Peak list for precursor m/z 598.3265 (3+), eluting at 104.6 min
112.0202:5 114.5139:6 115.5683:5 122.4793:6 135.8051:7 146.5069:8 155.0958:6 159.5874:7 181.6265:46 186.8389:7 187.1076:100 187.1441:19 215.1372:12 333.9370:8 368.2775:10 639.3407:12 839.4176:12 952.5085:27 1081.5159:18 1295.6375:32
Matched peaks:
187.1076,y2 +PA
215.1372,b2 +TL
639.3407,b6
839.4176,b8 +EA
952.5085,b9 +I
1295.6375,b12 +LDD
187.1441,a2
Interpretation: TLTSVHEAILDDVVLPA 90%
Formula: C80H133N19O27 | Calculated mass: 1791.9618 Da | From protein: Small ribosomal subunit protein eS7z (RPS7A, Q9C514) | Position in protein: 118-134 | Species: Arabidopsis thaliana | Precursor neutral mass: 1791.958 Da

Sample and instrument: Source organism: Arabidopsis thaliana. The sample: genotype: DCS2 overexpression (YFP tag); treatment: immunoprecipitation bait DCS2 (YFP tag). Cleaved with trypsin. Spectra were acquired by HCD fragmentation; the instrument was Orbitrap Fusion.